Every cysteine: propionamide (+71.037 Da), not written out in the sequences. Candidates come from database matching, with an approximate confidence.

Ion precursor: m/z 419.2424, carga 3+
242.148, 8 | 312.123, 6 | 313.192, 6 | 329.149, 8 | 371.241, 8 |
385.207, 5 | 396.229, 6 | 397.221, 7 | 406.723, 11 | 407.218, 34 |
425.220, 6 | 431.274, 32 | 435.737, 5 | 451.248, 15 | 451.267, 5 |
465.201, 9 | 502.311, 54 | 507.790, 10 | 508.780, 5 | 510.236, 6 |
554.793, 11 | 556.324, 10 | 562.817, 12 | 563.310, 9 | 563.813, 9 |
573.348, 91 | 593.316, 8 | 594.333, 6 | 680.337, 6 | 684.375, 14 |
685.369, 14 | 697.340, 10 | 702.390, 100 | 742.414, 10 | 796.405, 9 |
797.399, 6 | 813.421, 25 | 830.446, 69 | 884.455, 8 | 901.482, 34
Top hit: LQLAQEAAQKR
Probability: 99%
Modified residues: none
Calculated mass: 1254.7044 Da
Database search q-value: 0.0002
From protein: Plectin (PLEC, Q15149)
Organism: Homo sapiens
Cleavage: one end was not made by the enzyme
Order not fixed by the main ion series: L1-Q2, Q9-R11
Interpreted peaks:
242.148, 8 b2 | 312.123, 6 ? | 313.192, 6 ? | 329.149, 8 internal AQE | 371.241, 8 ? |
385.207, 5 ? | 396.229, 6 ? | 397.221, 7 ? | 406.723, 11 y7-18^2 | 407.218, 34 y7-17^2 |
425.220, 6 ? | 431.274, 32 y3 | 435.737, 5 ? | 451.248, 15 y8^2 | 451.267, 5 ? |
465.201, 9 ? | 502.311, 54 y4 | 507.790, 10 y9^2 | 508.780, 5 ? | 510.236, 6 ? |
554.793, 11 ? | 556.324, 10 y5-17 | 562.817, 12 y10-18^2 | 563.310, 9 y10-17^2 | 563.813, 9 y10-17^2 iso1 |
573.348, 91 y5 | 593.316, 8 ? | 594.333, 6 ? | 680.337, 6 ? | 684.375, 14 y6-18 |
685.369, 14 y6-17 | 697.340, 10 ? | 702.390, 100 y6 | 742.414, 10 ? | 796.405, 9 ? |
797.399, 6 ? | 813.421, 25 y7-17 | 830.446, 69 y7 | 884.455, 8 y8-17 | 901.482, 34 y8

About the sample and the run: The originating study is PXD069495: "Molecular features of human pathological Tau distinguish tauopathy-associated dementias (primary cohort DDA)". The material is from Homo sapiens. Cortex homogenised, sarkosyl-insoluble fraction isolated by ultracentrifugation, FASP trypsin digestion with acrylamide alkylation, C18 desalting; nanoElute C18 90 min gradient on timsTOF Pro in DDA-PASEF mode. Sample details: material: cerebral cortex; clinical group: Alzheimer disease; extract: sarkosyl-insoluble fraction. Digestion was done with trypsin. Run on timsTOF Pro.